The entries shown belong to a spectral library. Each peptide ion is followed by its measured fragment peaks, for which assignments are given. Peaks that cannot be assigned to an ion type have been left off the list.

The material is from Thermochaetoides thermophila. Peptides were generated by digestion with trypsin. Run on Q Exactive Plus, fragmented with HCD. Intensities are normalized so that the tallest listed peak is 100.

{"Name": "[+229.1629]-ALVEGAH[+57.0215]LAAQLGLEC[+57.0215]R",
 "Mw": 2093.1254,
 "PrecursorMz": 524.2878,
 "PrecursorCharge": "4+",
 "productMz": [101.071, 102.054, 112.086, 143.117, 158.092, 171.112, 175.118, 223.594, 230.170, 243.133, 289.141, 301.207, 318.122, 335.148, 374.193, 414.290, 446.181, 447.160, 464.191, 473.768, 482.773, 513.358, 530.309, 539.315, 565.827, 574.833, 577.275, 610.352, 616.285, 617.271, 634.296, 642.403, 665.377, 665.872, 666.371, 674.381, 699.416, 722.412, 722.913, 730.923, 731.426, 742.467, 747.380, 750.920, 759.434, 770.459, 858.412],
 "height": [4, 2, 1, 9, 3, 4, 7, 3, 4, 2, 3, 3, 6, 27, 2, 12, 5, 2, 45, 1, 70, 10, 2, 43, 3, 76, 27, 75, 2, 2, 100, 3, 2, 2, 2, 63, 2, 2, 2, 3, 3, 3, 28, 6, 8, 20, 2],
 "ann": ["imm Q", "imm E", "imm R-NH3", "internal-LG-CO", "y1-NH3", "internal-LG", "y1", "y3-H2O 2+", "intact tag", "internal-LE", "y4 2+", "b1", "y2-NH3", "y2", "y6 2+", "b2", "y3-H2O", "y3-NH3", "y3", "b7-H2O 2+", "b7 2+", "b3", "b8-H2O 2+", "b8 2+", "b9-H2O 2+", "b9 2+", "y4", "b10 2+", "y5-H2O", "y5-NH3", "y5", "b4", "b11-H2O 2+", "b11-NH3 2+", "b11-NH3 2+ 13C", "b11 2+", "b5", "b12-NH3 2+", "b12-NH3 2+ 13C", "b12 2+", "b12 2+ 13C", "a6", "y6", "b13-NH3 2+", "b13 2+", "b6", "y7-NH3"]}
Estimated confidence: 0.90

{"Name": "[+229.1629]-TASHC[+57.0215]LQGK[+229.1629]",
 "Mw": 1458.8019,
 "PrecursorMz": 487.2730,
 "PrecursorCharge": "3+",
 "productMz": [110.071, 133.043, 230.170, 246.126, 272.668, 274.121, 298.096, 304.671, 313.675, 331.216, 374.259, 376.274, 393.691, 402.179, 402.253, 433.296, 450.232, 461.290, 471.275, 481.267, 481.598, 489.285, 514.262, 543.346, 544.327, 561.354, 565.301, 598.349, 608.335, 626.344, 657.411, 674.438, 758.381, 786.375, 817.442, 834.468, 871.465, 899.466],
 "height": [39, 39, 25, 21, 3, 6, 2, 9, 34, 6, 2, 17, 64, 2, 15, 95, 9, 8, 12, 2, 8, 77, 6, 7, 38, 100, 1, 24, 11, 62, 4, 56, 5, 9, 7, 21, 2, 3],
 "ann": ["imm H", "imm C(cam)", "intact tag", "internal-C[+57.0215]L-CO", "y3-NH3 2+", "internal-C[+57.0215]L", "internal-HC[+57.0215]", "b4-H2O 2+", "b4 2+", "b1", "a2", "y1", "b5 2+", "internal-C[+57.0215]LQ", "b2", "y2", "b6 2+", "a3", "b3-H2O", "precursor-H2O 3+", "precursor-NH3 3+", "b3", "b7 2+", "y3-H2O", "y3-NH3", "y3", "y8 2+", "a4", "b4-H2O", "b4", "y4-NH3", "y4", "a5", "b5", "y5-NH3", "y5", "a6", "b6"]}
Estimated confidence: 0.99

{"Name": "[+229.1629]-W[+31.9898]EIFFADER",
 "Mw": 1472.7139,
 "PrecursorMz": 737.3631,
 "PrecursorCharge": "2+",
 "productMz": [112.087, 120.080, 158.092, 159.091, 175.118, 230.169, 245.076, 286.150, 287.134, 304.160, 402.161, 448.238, 473.197, 490.226, 549.286, 577.281, 637.293, 662.364, 672.351, 690.364, 728.358, 784.361, 837.432, 897.445, 956.506, 984.501, 1008.484, 1026.485, 1055.540, 1152.560, 1170.564, 1299.598],
 "height": [3, 14, 4, 3, 29, 43, 2, 4, 6, 100, 2, 31, 2, 2, 3, 29, 2, 4, 2, 23, 5, 8, 22, 12, 3, 13, 3, 24, 7, 2, 46, 5],
 "ann": ["imm R-NH3", "imm F", "y1-NH3", "imm W", "y1", "intact tag", "internal-DE", "y2-H2O", "y2-NH3", "y2", "y3-NH3", "b1", "y4-NH3", "y4", "a2", "b2", "y5", "a3", "b3-H2O", "b3", "precursor-H2O 2+", "y6", "b4", "y7", "a5", "b5", "y8-H2O", "y8", "b6", "b7-H2O", "b7", "b8"]}
Estimated confidence: 0.90

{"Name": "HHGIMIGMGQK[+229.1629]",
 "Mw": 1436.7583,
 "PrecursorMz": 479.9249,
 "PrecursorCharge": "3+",
 "productMz": [104.053, 110.071, 161.074, 171.113, 186.087, 189.069, 195.087, 223.119, 230.170, 244.156, 247.129, 252.670, 272.668, 275.124, 288.638, 302.152, 308.171, 314.135, 332.146, 373.691, 376.275, 417.235, 427.219, 439.211, 445.229, 486.326, 487.306, 504.333, 543.345, 544.328, 548.275, 558.260, 561.354, 576.270, 661.359, 671.343, 675.369, 689.354, 692.395, 718.381, 728.365, 732.390, 746.376, 749.417, 862.502, 877.415, 934.439],
 "height": [32, 17, 7, 2, 5, 7, 4, 2, 21, 9, 3, 2, 5, 30, 3, 2, 7, 8, 9, 8, 81, 9, 3, 8, 33, 2, 16, 28, 2, 19, 8, 6, 100, 49, 5, 2, 2, 7, 13, 9, 8, 4, 42, 30, 2, 3, 2],
 "ann": ["imm M", "imm H", "internal-GM-CO", "internal-GI", "internal-GQ", "internal-GM", "internal-HG", "b4 2+", "intact tag", "y2-NH3 2+", "a2", "y2 2+", "y3-NH3 2+", "b2", "b5 2+", "internal-GIM", "internal-HGI", "b3-H2O", "b3", "b7 2+", "y1", "a4", "b4-H2O", "b8 2+", "b4", "y2-H2O", "y2-NH3", "y2", "y3-H2O", "y3-NH3", "a5", "b5-H2O", "y3", "b5", "a6", "b6-H2O", "y4-NH3", "b6", "y4", "a7", "b7-H2O", "y5-NH3", "b7", "y5", "y6", "b8", "b9"]}
Estimated confidence: 0.99